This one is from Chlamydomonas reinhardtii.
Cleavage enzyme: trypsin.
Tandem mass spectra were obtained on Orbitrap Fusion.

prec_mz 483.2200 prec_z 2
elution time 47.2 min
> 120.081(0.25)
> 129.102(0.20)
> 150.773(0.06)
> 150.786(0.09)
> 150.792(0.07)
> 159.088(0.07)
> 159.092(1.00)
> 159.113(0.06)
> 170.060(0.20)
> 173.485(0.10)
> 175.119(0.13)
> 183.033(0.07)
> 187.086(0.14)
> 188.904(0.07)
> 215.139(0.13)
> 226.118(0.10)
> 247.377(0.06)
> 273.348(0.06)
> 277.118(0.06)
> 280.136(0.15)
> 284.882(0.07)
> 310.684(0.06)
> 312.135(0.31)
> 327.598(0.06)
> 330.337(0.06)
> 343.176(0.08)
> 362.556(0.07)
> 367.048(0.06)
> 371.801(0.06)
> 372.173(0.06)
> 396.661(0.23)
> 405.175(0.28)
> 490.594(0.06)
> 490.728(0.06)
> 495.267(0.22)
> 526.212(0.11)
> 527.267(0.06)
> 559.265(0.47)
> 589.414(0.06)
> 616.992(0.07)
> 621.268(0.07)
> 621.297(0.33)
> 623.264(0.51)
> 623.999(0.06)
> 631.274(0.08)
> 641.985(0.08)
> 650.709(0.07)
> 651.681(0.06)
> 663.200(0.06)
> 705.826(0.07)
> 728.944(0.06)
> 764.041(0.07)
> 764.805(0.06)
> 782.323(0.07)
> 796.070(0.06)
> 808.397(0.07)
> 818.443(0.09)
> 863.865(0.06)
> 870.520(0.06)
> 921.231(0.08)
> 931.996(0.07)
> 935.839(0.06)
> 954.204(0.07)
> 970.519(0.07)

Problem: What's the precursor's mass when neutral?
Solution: 964.425 Da, obtained as 2 × (m/z − 1.00728).

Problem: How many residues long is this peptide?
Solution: Peptide length = 8 residues.

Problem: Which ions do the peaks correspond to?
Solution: 175.119 -> y1 +R | 526.212 -> y4 +GM[+15.9949]M[+15.9949] | 623.264 -> y5 +P | 312.135 -> y5^2 | 405.175 -> y6^2 +W | 343.176 -> b3 +GVW | 559.265 -> y5-64 | 280.136 -> y5-64^2 | 396.661 -> y6-17^2 | 129.102 -> a2 | 159.092 -> Imm-W

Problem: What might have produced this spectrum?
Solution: GVWPGM[+15.9949]M[+15.9949]R (0.95)

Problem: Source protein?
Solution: Acetyl-coenzyme A synthetase (CHLRE_07g353450v5, A8JFR9), residues 488 to 495.

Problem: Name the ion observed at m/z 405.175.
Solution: At m/z 405.175 the ion is y6^2, which denotes the last 6 residues (WPGMMR), charge 2+.

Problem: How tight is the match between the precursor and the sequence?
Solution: -0.5 ppm, based on a calculated m/z of 483.2202.

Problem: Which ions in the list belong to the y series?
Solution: y1, y4, y5 and y6.